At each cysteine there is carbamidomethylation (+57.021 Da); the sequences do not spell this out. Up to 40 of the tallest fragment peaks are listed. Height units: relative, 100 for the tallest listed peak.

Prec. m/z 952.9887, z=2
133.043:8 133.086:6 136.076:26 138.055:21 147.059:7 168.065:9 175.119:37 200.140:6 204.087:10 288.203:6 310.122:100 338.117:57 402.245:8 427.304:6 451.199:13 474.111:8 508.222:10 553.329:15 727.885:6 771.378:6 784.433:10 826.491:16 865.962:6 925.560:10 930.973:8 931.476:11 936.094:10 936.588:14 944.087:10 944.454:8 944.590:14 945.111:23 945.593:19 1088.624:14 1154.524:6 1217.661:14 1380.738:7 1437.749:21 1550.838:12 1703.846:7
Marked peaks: 175.119 y1, 288.203 y2, 402.245 y3, 553.329 y9(2+), 727.885 y12(2+), 784.433 y13(2+), 865.962 y14(2+), 338.117 b2, 451.199 b3, 508.222 b4, 826.491 y7-NH3, 925.560 y8-NH3, 1088.624 y9-NH3, 1217.661 y10-NH3, 1380.738 y11-NH3, 1437.749 y12-NH3, 1550.838 y13-NH3, 147.059 a1, 310.122 a2, 136.076 imm(Y)
Top candidate: (+43.01)-MYLGYEYVTAIRNLR (99%)
Calculated monoisotopic mass: 1903.9615 Da
Precursor error: +0.7 ppm
Explained intensity: 65%
Taxon: Homo sapiens
Residues the ladder does not order: Y5-E6, Y7-R12

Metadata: This sample is of Homo sapiens origin. The study tests a serum- and albumin-free culture approach for adipose-derived stem cells (ASCs) and uses it to assess how hypoxia changes the ASC proteome. ASCs from three donors were preconditioned for 24 h at 20 % or 1 % oxygen. Conditioned medium was split into a secretome (>30 kDa) and a peptidome (3–30 kDa) fraction, cell lysates gave the proteome, and each was measured in four biological replicates by label-free LC-MS/MS. Experimental condition: strain: primary adipose-derived stem cells; medium: StemPro E8 serum- and albumin-free medium; time: 24 h preconditioning; method: nanoUPLC C18 reversed phase, Q Exactive Plus, positive mode, label-free. Protease for the digest: trypsin. MS2 fragmentation method: HCD.